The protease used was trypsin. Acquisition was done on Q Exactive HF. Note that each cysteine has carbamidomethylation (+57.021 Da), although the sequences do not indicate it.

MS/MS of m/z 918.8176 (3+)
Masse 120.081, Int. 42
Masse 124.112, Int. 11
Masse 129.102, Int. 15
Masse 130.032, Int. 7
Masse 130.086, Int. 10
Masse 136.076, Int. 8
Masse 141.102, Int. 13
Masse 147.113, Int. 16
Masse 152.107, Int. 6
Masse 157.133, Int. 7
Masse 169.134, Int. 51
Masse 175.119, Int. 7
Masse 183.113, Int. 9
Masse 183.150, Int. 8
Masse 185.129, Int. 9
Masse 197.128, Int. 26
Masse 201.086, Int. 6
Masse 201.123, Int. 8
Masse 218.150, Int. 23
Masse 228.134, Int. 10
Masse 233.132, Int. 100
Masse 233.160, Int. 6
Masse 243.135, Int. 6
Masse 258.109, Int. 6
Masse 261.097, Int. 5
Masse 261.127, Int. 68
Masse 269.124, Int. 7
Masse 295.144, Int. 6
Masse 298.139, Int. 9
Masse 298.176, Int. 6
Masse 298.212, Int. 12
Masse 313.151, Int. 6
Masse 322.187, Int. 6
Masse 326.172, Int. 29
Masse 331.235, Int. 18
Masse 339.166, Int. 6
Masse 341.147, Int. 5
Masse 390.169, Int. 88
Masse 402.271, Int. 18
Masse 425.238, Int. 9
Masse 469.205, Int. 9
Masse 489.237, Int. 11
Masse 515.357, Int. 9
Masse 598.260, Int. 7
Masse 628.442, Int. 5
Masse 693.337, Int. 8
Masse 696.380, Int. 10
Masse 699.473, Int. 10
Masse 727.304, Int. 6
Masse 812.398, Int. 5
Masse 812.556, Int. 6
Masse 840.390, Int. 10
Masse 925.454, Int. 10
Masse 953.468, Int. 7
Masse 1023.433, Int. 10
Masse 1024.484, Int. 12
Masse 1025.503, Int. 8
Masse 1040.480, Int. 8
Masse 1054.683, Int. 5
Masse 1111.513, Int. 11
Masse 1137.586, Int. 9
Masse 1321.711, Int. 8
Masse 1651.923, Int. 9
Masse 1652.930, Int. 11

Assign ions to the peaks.
y1 = 147.113, y2 = 218.150, y3 = 331.235, y4 = 402.271, y5 = 515.357, y6 = 628.442, y7 = 699.473, y8 = 812.556, y10 = 1054.683, y15 = 1651.923, b2 = 261.127, b3 = 390.169, b4 = 489.237, y1-H2O = 129.102, y1-NH3 = 130.086, y2-NH3 = 201.123, b2-CH4SO = 197.128, b3-CH4SO = 326.172, b4-CH4SO = 425.238, a2 = 233.132, int(LA-CO) = 157.133, int(LA) = 185.129, int(AE) = 201.086, int(VQ) = 228.134, int(IE) = 243.135, int(AEG) = 258.109, int(LLA) = 298.212, int(PFSHE) = 598.260, int(PFSHEE) = 727.304, F immonium = 120.081, y15+i = 1652.930

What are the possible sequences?
M[Oxidation]IEVQGTAEGAPFSHEELLALLALAK (99%)

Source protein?
Ribonuclease PH (rph, B4F0W3, Proteus mirabilis), residues 197 to 222.